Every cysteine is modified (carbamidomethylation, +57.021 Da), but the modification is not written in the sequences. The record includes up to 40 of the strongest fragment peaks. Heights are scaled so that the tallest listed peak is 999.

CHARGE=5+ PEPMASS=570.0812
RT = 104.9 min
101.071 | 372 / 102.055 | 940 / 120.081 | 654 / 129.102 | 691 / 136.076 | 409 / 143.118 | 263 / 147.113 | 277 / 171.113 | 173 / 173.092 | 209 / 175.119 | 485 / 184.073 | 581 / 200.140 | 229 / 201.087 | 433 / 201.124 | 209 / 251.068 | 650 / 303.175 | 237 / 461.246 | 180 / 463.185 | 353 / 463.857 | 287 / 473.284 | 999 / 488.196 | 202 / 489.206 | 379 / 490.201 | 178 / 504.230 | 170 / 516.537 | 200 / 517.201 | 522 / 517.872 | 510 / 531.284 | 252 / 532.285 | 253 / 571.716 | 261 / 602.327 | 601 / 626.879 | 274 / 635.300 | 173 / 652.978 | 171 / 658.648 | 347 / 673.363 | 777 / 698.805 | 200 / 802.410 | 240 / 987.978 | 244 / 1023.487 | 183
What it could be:
1. AKEPHDGQSGPYEKPPPSAAEAEGLQR [good]
Monoisotopic mass: 2845.3631 Da
Precursor error: +2.3 ppm
Explained intensity: 41%
Bonds covered: 10 of 26
Protein: Uncharacterized protein (D9Q98_003956, A0A9D4YXY1)
Location: 37-63
Organism: Chlorella vulgaris
Stretches of unproven order: A1-K2, E3-G10, P11-E13, K14-A19, G24-L25
Ion assignments:
  175.119 y1
  303.175 y2
  473.284 y4
  602.327 y5
  673.363 y6
  802.410 y7
  200.140 b2
  504.230 b10++
  698.805 b13++
  658.648 b19+++
  101.071 imm(Q)
  102.055 imm(E)
  136.076 imm(Y)

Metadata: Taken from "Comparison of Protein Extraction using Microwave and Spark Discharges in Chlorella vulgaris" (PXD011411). Organism: Chlorella vulgaris. Pellets bead-homogenised in TRIS/NaCl/TCEP buffer with CHAPS rinse; acetone precipitation, TCEP reduction, iodoacetamide alkylation, trypsin digestion, C18 stage-tip desalting; nano-LC reversed-phase C18 245 min gradient on Q Exactive, DDA Top10 HCD, label-free. Recorded for this sample: material: whole cells; treatment: spark discharge; extract: pellet; time: directly processed. Peptides were produced with trypsin as the protease. For these measurements the instrument was Q Exactive and fragmentation was done by HCD.